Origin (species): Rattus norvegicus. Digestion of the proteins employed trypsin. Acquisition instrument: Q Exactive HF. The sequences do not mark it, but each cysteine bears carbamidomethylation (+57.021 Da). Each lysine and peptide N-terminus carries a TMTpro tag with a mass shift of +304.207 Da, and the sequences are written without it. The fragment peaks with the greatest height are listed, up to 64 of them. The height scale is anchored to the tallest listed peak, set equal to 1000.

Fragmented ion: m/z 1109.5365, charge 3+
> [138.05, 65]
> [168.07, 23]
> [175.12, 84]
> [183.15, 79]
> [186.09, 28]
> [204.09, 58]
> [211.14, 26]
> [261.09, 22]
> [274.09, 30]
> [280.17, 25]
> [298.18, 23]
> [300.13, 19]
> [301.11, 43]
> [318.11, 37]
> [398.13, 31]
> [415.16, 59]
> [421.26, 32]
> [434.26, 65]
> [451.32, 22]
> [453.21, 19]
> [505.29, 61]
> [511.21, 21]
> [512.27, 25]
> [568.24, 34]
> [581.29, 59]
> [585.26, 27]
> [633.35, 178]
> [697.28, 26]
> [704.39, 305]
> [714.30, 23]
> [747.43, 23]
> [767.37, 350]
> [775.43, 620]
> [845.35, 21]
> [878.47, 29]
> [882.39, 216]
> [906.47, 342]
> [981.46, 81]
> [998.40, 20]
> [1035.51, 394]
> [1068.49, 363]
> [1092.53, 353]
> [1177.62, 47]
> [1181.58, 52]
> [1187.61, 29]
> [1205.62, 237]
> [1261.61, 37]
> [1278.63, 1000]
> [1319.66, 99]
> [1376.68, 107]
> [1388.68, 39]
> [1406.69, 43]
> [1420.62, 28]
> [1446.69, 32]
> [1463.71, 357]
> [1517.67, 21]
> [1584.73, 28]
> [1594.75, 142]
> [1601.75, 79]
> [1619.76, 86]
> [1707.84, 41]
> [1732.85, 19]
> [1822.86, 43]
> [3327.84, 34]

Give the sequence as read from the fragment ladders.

From precursor m/z 1109.5365 and charge 3+, the neutral mass comes to 3325.588 Da.

y series from the C-terminal end, starting value H2O + H+ (19.018):
y1 175.12: +156.10 = R
y3 421.26: +246.14 = possibly F + V
y4 581.29: +160.03 = C(+57.02)
y5 767.37: +186.08 = W
y6 882.39: +115.02 = D
y7 981.46: +99.07 = V
y8 1068.49: +87.03 = S
y9 1181.58: +113.09 = L/I
y10 1278.63: +97.05 = P
y11 1406.69: +128.06 = Q
y12 1463.71: +57.02 = G
y13 1594.75: +131.04 = M
y14 1707.84: +113.09 = L/I
y15 1822.86: +115.02 = D
Last y ion to MH+: 1503.73 = an unresolved gap

b ladder from the N-terminus, baseline proton = 1.007:
b1 434.26: +433.25 = E with the terminal +304.21
b2 505.29: +71.03 = A
b3 633.35: +128.06 = Q
b4 704.39: +71.04 = A
b5 775.43: +71.04 = A
b6 906.47: +131.04 = M
b7 1035.51: +129.04 = E
b8 1092.53: +57.02 = G
b9 1205.62: +113.09 = L/I
b10 1319.66: +114.04 = N
b11 1376.68: +57.02 = G
b13 1619.76: +243.08 = possibly D + Q, or E + N
b14 1732.85: +113.09 = L/I

b 1376.68 plus y 1822.86 differs from the neutral mass plus two protons by 128.06 = Q

That gives EAQAAMEGLNGQDLMGQPLSVDWC[gap 246.14]R; these steps do not settle the rest. Any L could be I.

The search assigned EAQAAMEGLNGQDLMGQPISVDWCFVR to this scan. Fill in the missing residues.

Gap 246.14 -> FV (246.137)
Whole peptide: calculated 3325.585 Da, measured 3325.588.

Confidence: confident
Marked peaks: 175.12 y1; 421.26 y3; 581.29 y4; 767.37 y5; 882.39 y6; 981.46 y7; 1068.49 y8; 1181.58 y9; 1278.63 y10; 1406.69 y11; 1463.71 y12; 1594.75 y13; 1707.84 y14; 1822.86 y15; 434.26 b1; 505.29 b2; 633.35 b3; 704.39 b4; 775.43 b5; 906.47 b6; 1035.51 b7; 1092.53 b8; 1205.62 b9; 1319.66 b10; 1376.68 b11; 1619.76 b13; 1732.85 b14; 1261.61 y10-17; 1388.68 y11-18; 1446.69 y12-17; 1187.61 b9-18; 1601.75 b13-18; 747.43 a5; 878.47 a6; 1177.62 a9; 183.15 int PI-28; 186.09 int GQ; 211.14 int PI; 261.09 int ME; 280.17 int PIS-18; 298.18 int PIS; 300.13 int NGQ; 301.11 int GQD; 318.11 int MEG; 415.16 int NGQD; 512.27 int PISVD